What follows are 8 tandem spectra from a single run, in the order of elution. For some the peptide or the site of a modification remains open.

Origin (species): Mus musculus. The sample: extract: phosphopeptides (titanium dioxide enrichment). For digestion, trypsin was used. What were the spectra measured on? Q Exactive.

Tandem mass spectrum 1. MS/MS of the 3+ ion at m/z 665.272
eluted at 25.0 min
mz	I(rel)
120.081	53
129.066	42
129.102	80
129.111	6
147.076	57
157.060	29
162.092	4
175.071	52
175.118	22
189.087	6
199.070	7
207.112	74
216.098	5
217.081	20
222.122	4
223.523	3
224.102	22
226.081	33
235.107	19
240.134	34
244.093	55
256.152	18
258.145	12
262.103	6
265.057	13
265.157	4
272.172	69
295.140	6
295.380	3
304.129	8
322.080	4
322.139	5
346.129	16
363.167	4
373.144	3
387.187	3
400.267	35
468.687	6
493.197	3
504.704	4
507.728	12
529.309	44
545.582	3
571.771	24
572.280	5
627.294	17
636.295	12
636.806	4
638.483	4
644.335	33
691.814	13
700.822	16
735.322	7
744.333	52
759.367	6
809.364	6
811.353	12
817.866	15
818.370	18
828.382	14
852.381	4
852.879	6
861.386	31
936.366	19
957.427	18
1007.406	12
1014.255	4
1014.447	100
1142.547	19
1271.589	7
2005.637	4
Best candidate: SSSFSEEKGES[Phospho]DDEKPR [0.99]
Modifications: phosphorylation on S11 | Formula: C77H121N22O38P | Calculated monoisotopic mass: 1992.7950 Da | Protein match: Apoptotic chromatin condensation inducer in the nucleus (Acin1, Q9JIX8) | Location: 206-222 | Organism: Mus musculus | Precursor neutral mass: 1992.794 Da
Peaks accounted for: {"175.118": "y1", "272.172": "y2", "400.267": "y3", "529.309": "y4", "265.157": "y4++", "644.335": "y5", "759.367": "y6", "175.071": "b2", "262.103": "b3", "256.152": "y4-H2O++", "828.382": "y7-H3PO4", "957.427": "y8-H3PO4", "1014.447": "y9-H3PO4", "507.728": "y9-H3PO4++", "1142.547": "y10-H3PO4", "571.771": "y10-H3PO4++", "1271.589": "y11-H3PO4", "636.295": "y11-H3PO4++", "700.822": "y12-H3PO4++", "744.333": "y13-H3PO4++", "817.866": "y14-H3PO4++", "861.386": "y15-H3PO4++", "157.060": "b2-H2O", "244.093": "b3-H2O", "147.076": "a2", "189.087": "int. SE-CO", "199.070": "int. SE-H2O", "207.112": "int. SF-CO", "217.081": "int. SE", "235.107": "int. SF", "240.134": "int. EK-H2O", "258.145": "int. EK", "304.129": "int. SSF-H2O", "322.139": "int. SSF", "387.187": "int. EEK", "120.081": "imm F", "818.370": "y14-H3PO4++ isotope"}

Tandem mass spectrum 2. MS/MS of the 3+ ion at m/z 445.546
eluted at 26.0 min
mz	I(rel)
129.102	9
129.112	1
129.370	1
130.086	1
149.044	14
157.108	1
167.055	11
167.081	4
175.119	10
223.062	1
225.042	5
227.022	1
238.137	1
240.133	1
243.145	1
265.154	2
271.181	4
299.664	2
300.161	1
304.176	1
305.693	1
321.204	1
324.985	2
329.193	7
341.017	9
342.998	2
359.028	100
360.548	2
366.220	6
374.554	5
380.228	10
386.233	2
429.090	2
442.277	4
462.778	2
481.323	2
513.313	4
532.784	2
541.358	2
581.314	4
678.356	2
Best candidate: KNS[Phospho]PGNGSALGPR [0.45]; alternatively KNSPGNGS[Phospho]ALGPR [0.40]
The peaks do not settle the modification site.
Protein match: Traf2 and NCK-interacting protein kinase (Tnik, P83510) | Location: 657-669 | Organism: Mus musculus | Precursor neutral mass: 1333.616 Da
Peaks accounted for for the first candidate: {"175.119": "y1", "329.193": "y3", "442.277": "y4", "513.313": "y5", "243.145": "b2", "157.108": "y1-H2O", "129.112": "imm R"}

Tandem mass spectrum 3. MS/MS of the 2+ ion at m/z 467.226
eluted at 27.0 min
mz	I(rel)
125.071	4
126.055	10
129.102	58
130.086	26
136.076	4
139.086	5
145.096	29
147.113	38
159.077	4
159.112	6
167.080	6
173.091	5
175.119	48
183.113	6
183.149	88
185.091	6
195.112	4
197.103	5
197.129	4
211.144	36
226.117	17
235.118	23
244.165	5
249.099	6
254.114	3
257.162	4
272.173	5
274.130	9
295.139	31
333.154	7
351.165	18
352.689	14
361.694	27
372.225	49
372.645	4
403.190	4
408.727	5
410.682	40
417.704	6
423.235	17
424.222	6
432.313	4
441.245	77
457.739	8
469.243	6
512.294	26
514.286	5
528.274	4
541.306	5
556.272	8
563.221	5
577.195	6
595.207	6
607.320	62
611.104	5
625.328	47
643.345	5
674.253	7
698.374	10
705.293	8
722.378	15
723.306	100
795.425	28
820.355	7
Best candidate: LPPSS[Phospho]PQK [0.98]
Modifications: phosphorylation on S5 | Formula: C38H65N10O15P | Calculated monoisotopic mass: 932.4368 Da | Protein match: SRC kinase signaling inhibitor 1 (Srcin1, Q9QWI6) | Location: 536-543 | Organism: Mus musculus | Precursor neutral mass: 932.437 Da
Peaks accounted for: {"147.113": "y1", "372.225": "y3", "723.306": "y6", "820.355": "y7", "410.682": "y7++", "211.144": "b2", "129.102": "y1-H2O", "130.086": "y1-NH3", "257.162": "y2-H2O", "441.245": "y4-H3PO4", "528.274": "y5-H3PO4", "625.328": "y6-H3PO4", "705.293": "y6-H2O", "722.378": "y7-H3PO4", "361.694": "y7-H3PO4++", "183.149": "a2", "167.080": "int. PS-H2O", "185.091": "int. PS", "195.112": "int. PP", "226.117": "int. PQ", "674.253": "int. PPSS[Phospho]PQ"}

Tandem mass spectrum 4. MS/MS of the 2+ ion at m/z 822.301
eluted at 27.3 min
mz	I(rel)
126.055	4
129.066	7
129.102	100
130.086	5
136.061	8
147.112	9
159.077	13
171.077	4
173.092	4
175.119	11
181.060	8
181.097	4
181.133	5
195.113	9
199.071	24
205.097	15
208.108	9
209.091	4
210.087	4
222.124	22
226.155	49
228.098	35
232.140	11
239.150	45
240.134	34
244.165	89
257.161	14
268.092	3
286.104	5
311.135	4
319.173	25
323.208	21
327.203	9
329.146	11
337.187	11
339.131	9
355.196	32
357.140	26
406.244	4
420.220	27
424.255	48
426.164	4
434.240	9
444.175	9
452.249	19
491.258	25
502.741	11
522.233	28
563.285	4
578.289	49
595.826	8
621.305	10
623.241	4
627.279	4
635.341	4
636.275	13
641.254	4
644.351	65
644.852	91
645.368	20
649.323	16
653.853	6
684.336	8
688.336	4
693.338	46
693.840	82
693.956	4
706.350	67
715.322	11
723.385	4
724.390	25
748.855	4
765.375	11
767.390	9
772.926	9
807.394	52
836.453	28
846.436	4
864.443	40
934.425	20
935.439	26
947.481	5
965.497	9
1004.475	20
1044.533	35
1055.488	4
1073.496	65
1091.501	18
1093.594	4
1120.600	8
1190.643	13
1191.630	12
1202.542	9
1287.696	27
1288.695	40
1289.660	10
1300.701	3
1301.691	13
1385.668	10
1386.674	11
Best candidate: TGS[Phospho]ESS[Phospho]QTGASATSGR [0.95]
Modifications: phosphorylation on S3 and phosphorylation on S6 | Formula: C55H96N20O34P2 | Calculated monoisotopic mass: 1642.5873 Da | Protein match: Eukaryotic translation initiation factor 4B (Eif4b, Q8BGD9) | Location: 420-435 | Organism: Mus musculus | Precursor neutral mass: 1642.587 Da
Peaks accounted for: {"175.119": "y1", "232.140": "y2", "319.173": "y3", "420.220": "y4", "491.258": "y5", "578.289": "y6", "649.323": "y7", "706.350": "y8", "807.394": "y9", "159.077": "b2", "688.336": "y8-H2O", "1004.475": "y11-H3PO4", "502.741": "y11-H3PO4++", "1091.501": "y12-H3PO4", "228.098": "b3-H3PO4", "357.140": "b4-H3PO4", "444.175": "b5-H3PO4"}

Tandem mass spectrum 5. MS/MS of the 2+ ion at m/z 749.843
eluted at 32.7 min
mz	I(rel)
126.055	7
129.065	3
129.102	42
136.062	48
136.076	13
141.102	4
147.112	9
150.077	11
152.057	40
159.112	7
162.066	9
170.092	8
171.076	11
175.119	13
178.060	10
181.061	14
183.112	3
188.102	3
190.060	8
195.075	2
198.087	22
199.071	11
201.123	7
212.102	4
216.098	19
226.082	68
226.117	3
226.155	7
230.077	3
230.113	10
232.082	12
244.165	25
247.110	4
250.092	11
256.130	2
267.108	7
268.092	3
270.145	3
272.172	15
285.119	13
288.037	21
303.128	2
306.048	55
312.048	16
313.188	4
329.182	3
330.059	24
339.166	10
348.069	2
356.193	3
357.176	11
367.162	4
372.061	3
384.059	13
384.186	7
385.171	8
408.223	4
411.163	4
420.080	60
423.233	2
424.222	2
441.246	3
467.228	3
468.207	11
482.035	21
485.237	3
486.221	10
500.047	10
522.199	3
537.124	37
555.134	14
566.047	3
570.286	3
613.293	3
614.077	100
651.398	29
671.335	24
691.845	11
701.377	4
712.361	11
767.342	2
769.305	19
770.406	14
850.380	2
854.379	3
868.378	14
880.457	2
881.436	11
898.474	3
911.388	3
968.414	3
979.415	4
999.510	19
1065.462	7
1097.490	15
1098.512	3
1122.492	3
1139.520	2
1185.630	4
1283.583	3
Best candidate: QSSVTQVTEQS[Phospho]PK [0.99]
Modifications: phosphorylation on S11 | Formula: C58H100N17O27P | Calculated monoisotopic mass: 1497.6712 Da | Precursor neutral mass: 1497.671 Da
Peaks accounted for: {"147.112": "y1", "244.165": "y2", "411.163": "y3", "769.305": "y6", "868.378": "y7", "1097.490": "y9", "1283.583": "y11", "216.098": "b2", "303.128": "b3", "129.102": "y1-H2O", "226.155": "y2-H2O", "313.188": "y3-H3PO4", "441.246": "y4-H3PO4", "522.199": "y4-NH3", "570.286": "y5-H3PO4", "671.335": "y6-H3PO4", "770.406": "y7-H3PO4", "850.380": "y7-H2O", "979.415": "y8-NH3", "999.510": "y9-H3PO4", "198.087": "b2-H2O", "199.071": "b2-NH3", "285.119": "b3-H2O", "384.186": "b4-H2O", "385.171": "b4-NH3", "485.237": "b5-H2O", "486.221": "b5-NH3", "613.293": "b6-H2O", "712.361": "b7-H2O", "188.102": "a2", "329.182": "int. VTQ"}

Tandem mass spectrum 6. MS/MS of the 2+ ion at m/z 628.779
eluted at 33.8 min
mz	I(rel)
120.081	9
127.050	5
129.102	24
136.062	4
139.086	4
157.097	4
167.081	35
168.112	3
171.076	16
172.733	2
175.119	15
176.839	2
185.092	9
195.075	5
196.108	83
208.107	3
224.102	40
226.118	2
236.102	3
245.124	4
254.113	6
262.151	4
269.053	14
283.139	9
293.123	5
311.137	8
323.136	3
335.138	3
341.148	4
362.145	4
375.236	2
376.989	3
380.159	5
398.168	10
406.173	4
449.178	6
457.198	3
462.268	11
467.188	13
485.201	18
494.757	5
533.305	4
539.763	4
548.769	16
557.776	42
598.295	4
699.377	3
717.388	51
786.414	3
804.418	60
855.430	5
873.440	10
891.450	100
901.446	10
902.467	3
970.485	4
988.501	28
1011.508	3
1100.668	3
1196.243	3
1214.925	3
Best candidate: TS[Phospho]PSSSPASLSR [0.90]; alternatively T[Phospho]SPSSSPASLSR [0.05]
The peaks do not settle the modification site.
Modifications: phosphorylation on S2 | Formula: C47H82N15O23P | Calculated monoisotopic mass: 1255.5446 Da | Protein match: Choline-phosphate cytidylyltransferase A (Pcyt1a, P49586) | Location: 342-353 | Organism: Mus musculus | Precursor neutral mass: 1255.543 Da
Peaks accounted for for the first candidate: {"175.119": "y1", "262.151": "y2", "375.236": "y3", "462.268": "y4", "533.305": "y5", "717.388": "y7", "804.418": "y8", "891.450": "y9", "988.501": "y10", "494.757": "y10++", "269.053": "b2", "245.124": "y2-NH3", "699.377": "y7-H2O", "786.414": "y8-H2O", "873.440": "y9-H2O", "970.485": "y10-H2O", "171.076": "b2-H3PO4", "157.097": "int. PS-CO", "167.081": "int. PS-H2O", "185.092": "int. PS"}

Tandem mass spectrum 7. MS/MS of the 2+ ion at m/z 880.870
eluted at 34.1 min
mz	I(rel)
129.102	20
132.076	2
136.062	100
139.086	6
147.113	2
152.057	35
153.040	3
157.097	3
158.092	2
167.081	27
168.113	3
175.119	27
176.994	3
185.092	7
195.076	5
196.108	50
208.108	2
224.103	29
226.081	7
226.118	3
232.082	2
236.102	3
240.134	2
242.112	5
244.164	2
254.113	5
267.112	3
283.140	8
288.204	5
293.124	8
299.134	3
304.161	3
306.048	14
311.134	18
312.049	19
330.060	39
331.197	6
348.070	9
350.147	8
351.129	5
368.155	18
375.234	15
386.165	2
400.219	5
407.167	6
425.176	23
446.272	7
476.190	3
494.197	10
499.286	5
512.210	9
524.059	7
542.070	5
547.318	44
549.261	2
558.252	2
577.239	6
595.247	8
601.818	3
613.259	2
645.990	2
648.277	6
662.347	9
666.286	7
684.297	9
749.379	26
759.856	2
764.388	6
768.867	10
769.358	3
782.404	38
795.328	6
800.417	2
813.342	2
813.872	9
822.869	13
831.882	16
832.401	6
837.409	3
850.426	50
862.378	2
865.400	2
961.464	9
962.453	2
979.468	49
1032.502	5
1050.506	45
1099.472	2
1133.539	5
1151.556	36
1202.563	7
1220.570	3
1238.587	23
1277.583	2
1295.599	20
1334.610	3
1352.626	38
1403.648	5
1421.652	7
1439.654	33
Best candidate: GS[Phospho]PSGGSTAETSDTASIR [0.75]; alternatively GSPS[Phospho]GGSTAETSDTASIR [0.25]
The peaks do not settle the modification site.
Protein match: NHS-like protein 3 (Nhsl3, A2A7S8) | Location: 401-418 | Organism: Mus musculus | Precursor neutral mass: 1759.725 Da
Peaks accounted for for the first candidate: {"175.119": "y1", "288.204": "y2", "375.234": "y3", "446.272": "y4", "547.318": "y5", "662.347": "y6", "749.379": "y7", "850.426": "y8", "979.468": "y9", "1050.506": "y10", "1151.556": "y11", "1238.587": "y12", "1295.599": "y13", "1352.626": "y14", "1439.654": "y15", "768.867": "y16++", "158.092": "y1-NH3", "961.464": "y9-H2O", "1032.502": "y10-H2O", "1133.539": "y11-H2O", "1220.570": "y12-H2O", "1334.610": "y14-H2O", "1421.652": "y15-H2O", "759.856": "y16-H2O++", "224.103": "b3-H3PO4", "311.134": "b4-H3PO4", "368.155": "b5-H3PO4", "425.176": "b6-H3PO4", "512.210": "b7-H3PO4", "613.259": "b8-H3PO4", "684.297": "b9-H3PO4", "813.342": "b10-H3PO4", "831.882": "p-H3PO4++", "157.097": "int. PS-CO", "167.081": "int. PS-H2O", "185.092": "int. PS", "242.112": "int. PSG", "299.134": "int. PSGG", "386.165": "int. PSGGS"}

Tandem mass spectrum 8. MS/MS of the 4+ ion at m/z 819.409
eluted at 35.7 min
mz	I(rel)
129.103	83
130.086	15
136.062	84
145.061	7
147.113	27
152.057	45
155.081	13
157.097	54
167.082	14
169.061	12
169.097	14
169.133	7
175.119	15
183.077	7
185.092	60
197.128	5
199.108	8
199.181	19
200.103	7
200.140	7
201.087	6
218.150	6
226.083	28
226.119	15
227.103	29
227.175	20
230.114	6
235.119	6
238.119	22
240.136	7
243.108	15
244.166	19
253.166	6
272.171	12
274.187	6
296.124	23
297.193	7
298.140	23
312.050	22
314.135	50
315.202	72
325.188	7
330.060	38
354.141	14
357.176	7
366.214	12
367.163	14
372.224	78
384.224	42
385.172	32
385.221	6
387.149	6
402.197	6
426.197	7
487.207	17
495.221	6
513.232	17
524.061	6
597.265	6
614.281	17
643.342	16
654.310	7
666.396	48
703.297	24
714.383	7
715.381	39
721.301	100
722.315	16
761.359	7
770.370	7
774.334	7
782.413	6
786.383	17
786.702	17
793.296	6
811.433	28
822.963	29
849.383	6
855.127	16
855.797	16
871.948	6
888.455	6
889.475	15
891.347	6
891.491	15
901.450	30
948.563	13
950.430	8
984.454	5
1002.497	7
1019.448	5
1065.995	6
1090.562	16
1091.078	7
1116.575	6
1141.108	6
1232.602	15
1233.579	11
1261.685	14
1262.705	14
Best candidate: SPEAQTPVQEEAKHPTDIRPPEQVKS[Phospho]PAK [0.90]
Modifications: phosphorylation on S26 | Formula: C138H225N40O50P | Calculated monoisotopic mass: 3273.6031 Da | Protein match: Neurofilament heavy polypeptide (Nefh, P19246) | Location: 834-862 | Organism: Mus musculus | Precursor neutral mass: 3273.607 Da
Peaks accounted for: {"147.113": "y1", "218.150": "y2", "315.202": "y3", "715.381": "y12++", "871.948": "y15++", "185.092": "b2", "314.135": "b3", "385.172": "b4", "513.232": "b5", "614.281": "b6", "129.103": "y1-H2O", "130.086": "y1-NH3", "200.140": "y2-H2O", "297.193": "y3-H2O", "384.224": "y4-H3PO4", "666.396": "y12-H3PO4++", "822.963": "y15-H3PO4++", "891.491": "y16-H3PO4++", "167.082": "b2-H2O", "296.124": "b3-H2O", "367.163": "b4-H2O", "495.221": "b5-H2O", "157.097": "a2", "357.176": "a4", "298.140": "int. PEA", "325.188": "int. PVQ", "385.221": "int. DIR", "387.149": "int. QEE", "426.197": "int. PEAQ", "654.310": "int. PVQEEA"}